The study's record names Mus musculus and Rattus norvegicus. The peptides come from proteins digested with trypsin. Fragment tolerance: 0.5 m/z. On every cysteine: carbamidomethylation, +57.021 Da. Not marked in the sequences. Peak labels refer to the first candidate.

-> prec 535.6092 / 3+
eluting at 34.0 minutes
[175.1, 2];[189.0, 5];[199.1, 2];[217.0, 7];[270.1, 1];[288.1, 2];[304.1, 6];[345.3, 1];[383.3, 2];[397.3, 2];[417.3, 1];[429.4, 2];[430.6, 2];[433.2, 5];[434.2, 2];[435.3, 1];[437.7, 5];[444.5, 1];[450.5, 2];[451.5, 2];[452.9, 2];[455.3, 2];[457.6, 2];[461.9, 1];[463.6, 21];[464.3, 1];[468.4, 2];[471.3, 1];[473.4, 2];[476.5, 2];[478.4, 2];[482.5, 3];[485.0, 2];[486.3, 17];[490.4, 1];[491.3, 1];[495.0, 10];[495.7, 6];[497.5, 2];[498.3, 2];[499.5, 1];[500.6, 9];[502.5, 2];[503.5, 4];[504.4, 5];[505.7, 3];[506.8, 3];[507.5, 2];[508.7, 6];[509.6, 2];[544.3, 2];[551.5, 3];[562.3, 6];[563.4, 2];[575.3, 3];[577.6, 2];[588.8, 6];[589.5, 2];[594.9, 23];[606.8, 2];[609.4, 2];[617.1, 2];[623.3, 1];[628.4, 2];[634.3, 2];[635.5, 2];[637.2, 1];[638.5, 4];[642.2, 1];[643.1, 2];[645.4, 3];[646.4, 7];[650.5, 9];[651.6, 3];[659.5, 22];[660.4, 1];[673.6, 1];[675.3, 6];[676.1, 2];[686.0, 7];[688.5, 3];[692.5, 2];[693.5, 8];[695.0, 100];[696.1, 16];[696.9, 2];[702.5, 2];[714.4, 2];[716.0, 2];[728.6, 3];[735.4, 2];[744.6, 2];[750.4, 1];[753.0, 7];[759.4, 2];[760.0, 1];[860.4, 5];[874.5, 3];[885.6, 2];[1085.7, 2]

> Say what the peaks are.
304.1: y2, 433.2: y3, 562.3: y4, 675.3: y5, 860.4: y7, 495.0: y8²⁺, 551.5: y9²⁺, 594.9: y10²⁺, 659.5: y11²⁺, 695.0: y12²⁺, 463.6: y12³⁺, 759.4: y13²⁺, 650.5: y11-H2O²⁺, 500.6: y13-H2O³⁺, 189.0: a2, 486.3: b5-H2O or y8-NH3²⁺, 563.4: y4+i, 676.1: y5+i

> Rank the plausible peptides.
SEAESLKGKLEEER
Conf.: 99%

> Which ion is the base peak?
m/z: 695.0 | Ion: y12²⁺ | Description: the last 12 residues (AESLKGKLEEER), charge 2+

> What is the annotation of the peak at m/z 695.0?
m/z 695.0 is identified as y12²⁺, representing the last 12 residues (AESLKGKLEEER), charge 2+.